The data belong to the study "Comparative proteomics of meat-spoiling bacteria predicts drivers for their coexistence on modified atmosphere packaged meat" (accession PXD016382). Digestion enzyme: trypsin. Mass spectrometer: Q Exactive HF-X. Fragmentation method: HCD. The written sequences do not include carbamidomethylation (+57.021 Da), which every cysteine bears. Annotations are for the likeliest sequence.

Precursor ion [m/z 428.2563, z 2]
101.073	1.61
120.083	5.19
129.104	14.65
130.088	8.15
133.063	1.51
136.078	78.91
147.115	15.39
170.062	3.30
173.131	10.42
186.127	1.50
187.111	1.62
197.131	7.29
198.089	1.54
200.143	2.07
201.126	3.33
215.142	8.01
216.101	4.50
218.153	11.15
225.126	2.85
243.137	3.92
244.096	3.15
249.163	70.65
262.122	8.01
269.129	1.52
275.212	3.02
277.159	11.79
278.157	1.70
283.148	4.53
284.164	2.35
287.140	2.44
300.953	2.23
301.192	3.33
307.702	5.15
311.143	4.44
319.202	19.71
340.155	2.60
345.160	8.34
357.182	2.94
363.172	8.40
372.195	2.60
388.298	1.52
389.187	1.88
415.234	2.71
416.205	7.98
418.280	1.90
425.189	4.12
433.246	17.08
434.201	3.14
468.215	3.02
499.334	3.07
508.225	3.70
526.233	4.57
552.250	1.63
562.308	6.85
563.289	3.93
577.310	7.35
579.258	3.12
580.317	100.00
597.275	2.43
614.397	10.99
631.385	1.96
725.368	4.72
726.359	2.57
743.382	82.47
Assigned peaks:
* 147.115 = y1 +K
* 275.212 = y2 +K
* 388.298 = y3 +L
* 631.385 = y5 +DQ
* 225.126 = b2 +(-17.03)-QL
* 340.155 = b3 +D
* 468.215 = b4 +Q
* 129.104 = y1-18
* 130.088 = y1-17
* 499.334 = y4-17
* 563.289 = b5-18
* 197.131 = a2
* 101.073 = imm(Q)
Proposed peptide: (-17.03)-QLDQLKK (strong, 90%)
Mods: cyclisation to pyroglutamate on the N-terminus; Formula: C38H66N10O12; Calculated monoisotopic mass: 854.4862 Da; Mass error: +13.9 ppm; Share of listed intensity explained: 11%; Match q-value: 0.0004; Source protein: Resolvase (CKN69_13260, A0A2R8A4U3); Position in protein: 18-24; Organism: Carnobacterium divergens; Order taken from the database: Q1-L2